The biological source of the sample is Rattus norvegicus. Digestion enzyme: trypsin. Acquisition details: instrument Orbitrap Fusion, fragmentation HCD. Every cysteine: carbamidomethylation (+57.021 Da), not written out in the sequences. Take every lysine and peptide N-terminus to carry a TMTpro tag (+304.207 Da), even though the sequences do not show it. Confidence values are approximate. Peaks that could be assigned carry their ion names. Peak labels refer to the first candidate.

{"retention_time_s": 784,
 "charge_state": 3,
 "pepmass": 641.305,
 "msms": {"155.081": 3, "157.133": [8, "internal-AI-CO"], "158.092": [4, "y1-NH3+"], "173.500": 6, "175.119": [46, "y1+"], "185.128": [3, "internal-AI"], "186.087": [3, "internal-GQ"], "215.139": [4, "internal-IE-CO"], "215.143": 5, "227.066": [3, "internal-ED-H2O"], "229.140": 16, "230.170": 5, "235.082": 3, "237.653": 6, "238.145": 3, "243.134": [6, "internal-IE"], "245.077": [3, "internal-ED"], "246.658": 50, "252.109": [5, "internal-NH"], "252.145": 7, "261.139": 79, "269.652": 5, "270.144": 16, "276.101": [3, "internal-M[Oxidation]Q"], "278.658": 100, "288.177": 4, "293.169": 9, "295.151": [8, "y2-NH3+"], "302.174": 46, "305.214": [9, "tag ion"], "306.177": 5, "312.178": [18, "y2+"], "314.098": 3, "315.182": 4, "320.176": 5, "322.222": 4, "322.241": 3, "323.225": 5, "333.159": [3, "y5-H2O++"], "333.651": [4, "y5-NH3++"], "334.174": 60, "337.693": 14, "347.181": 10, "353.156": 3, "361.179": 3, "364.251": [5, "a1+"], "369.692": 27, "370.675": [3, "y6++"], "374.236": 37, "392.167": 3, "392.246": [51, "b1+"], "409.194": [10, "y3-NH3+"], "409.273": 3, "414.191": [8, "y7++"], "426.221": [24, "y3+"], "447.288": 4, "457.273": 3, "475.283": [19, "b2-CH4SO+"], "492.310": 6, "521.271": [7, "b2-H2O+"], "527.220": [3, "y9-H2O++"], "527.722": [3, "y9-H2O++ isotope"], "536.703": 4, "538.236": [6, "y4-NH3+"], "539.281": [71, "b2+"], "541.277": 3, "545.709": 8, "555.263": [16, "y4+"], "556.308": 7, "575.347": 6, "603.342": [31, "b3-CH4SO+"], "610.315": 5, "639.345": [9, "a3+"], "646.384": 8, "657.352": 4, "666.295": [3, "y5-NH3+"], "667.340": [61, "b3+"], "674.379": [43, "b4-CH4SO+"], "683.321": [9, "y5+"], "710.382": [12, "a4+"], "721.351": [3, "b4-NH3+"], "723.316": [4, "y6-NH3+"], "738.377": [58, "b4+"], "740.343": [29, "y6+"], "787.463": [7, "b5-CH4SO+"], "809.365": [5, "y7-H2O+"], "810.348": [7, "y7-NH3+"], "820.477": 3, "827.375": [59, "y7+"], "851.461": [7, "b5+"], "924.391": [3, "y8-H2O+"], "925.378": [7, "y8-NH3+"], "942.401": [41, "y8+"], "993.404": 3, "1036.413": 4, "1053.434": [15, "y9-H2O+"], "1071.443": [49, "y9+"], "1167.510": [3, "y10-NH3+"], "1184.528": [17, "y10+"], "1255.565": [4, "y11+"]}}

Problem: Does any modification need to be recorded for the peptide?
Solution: Yes. To report: oxidation on M2.

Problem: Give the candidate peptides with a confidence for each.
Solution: SM[Oxidation]QAIEDSGQENHR (99%)